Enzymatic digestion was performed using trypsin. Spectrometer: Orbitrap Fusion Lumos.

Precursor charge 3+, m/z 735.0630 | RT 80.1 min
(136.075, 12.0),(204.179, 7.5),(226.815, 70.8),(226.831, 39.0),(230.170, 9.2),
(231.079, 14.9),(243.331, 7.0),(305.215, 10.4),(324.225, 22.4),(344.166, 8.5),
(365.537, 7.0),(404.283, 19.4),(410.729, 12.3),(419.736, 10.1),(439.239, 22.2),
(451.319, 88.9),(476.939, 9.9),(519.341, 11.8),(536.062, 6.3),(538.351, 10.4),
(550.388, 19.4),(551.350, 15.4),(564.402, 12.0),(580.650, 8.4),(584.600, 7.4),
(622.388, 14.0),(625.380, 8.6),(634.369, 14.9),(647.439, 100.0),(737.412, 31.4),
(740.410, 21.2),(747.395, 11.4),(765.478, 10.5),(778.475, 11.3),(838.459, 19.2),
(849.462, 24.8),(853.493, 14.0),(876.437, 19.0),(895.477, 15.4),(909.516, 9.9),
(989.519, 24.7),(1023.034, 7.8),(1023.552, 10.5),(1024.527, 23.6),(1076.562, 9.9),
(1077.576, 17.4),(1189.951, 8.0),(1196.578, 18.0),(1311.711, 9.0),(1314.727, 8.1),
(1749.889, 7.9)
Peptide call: [TMTpro]-VFADTGENGVMMPVK[TMTpro] (prob. 99%)
Chemical formula: C85[13C]14H161N19[15N]4O28S2
Precursor error: -0.1 ppm
Share of listed intensity explained: 43%
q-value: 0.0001
Residues the ladder does not order: N8-V10
Assigned peaks: 305.22 -> whole tag, 324.23 -> y3^2, 404.28 -> b1, 451.32 -> y1, 550.39 -> y2, 551.35 -> b2, 622.39 -> b3, 647.44 -> y3, 737.41 -> b4, 778.48 -> y4, 838.46 -> b5, 895.48 -> b6, 909.52 -> y5, 1024.53 -> b7